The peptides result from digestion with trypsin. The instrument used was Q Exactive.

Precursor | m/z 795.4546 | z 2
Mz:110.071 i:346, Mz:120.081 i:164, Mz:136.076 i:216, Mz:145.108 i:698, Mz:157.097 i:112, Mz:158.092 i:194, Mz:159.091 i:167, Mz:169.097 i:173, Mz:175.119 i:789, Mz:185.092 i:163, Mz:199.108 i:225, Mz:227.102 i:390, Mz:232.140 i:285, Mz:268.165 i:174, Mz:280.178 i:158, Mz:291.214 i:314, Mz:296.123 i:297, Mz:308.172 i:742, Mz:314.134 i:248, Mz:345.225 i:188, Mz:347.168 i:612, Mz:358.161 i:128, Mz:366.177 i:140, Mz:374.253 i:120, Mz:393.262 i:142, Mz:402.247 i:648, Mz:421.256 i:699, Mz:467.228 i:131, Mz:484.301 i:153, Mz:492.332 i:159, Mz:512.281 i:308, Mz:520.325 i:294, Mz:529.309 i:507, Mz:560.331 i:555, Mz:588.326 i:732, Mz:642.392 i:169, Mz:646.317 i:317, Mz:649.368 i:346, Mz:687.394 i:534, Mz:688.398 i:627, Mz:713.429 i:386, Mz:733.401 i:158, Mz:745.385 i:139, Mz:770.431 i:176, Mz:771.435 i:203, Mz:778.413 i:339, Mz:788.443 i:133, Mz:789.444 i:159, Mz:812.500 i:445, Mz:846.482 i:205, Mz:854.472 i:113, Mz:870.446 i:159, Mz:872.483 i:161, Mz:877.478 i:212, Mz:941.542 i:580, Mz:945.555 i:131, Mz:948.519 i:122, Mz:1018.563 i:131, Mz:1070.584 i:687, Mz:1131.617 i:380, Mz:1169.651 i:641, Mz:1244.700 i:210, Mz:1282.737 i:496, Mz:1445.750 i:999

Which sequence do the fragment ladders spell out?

Precursor m/z 795.4546 at 2+ works out to 1588.895 Da neutral mass.

From the C-terminus, the y series, with water plus one proton (19.018) as its origin:
y1 175.119: +156.101 = R
y? 529.309: +354.190 = a gap, left open
y? 642.392: +113.083 = L/I
y? 713.429: +71.037 = A
y? 812.500: +99.071 = V
y? 941.542: +129.042 = E
y? 1070.584: +129.042 = E
y? 1169.651: +99.067 = V
y? 1282.737: +113.086 = L/I
Last y ion to MH+: 307.16 = Y with the terminal +144.10

Starting from a proton (1.007), the b series reads from the N-terminus:
b1 308.172: +307.165 = Y with the terminal +144.10
b2 421.256: +113.084 = L/I
b3 520.325: +99.069 = V
b4 649.368: +129.043 = E
b5 778.413: +129.045 = E
b6 877.478: +99.065 = V
b7 948.519: +71.041 = A

From these steps alone: (+144.10)-YLVEEVAL<354.190>R. Leu and Ile weigh the same, so both are written L.

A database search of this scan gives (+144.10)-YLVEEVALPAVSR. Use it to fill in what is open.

354.190 Da is PAVS, whose residues add up to 354.190.
The whole peptide comes to 1588.895 Da, against 1588.895 measured.

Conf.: confident, 99%
Assigned peaks: 136.076 imm Y, 145.108 intact tag, 158.092 y1-NH3, 169.097 internal PA, 175.119 y1, 268.165 internal PAV, 280.178 a1, 308.172 b1, 358.161 internal VEE, 393.262 a2, 421.256 b2, 492.332 a3, 512.281 y5-NH3, 520.325 b3, 529.309 y5, 642.392 y6, 649.368 b4, 713.429 y7, 778.413 b5, 812.500 y8, 877.478 b6, 941.542 y9, 948.519 b7, 1070.584 y10, 1169.651 y11, 1282.737 y12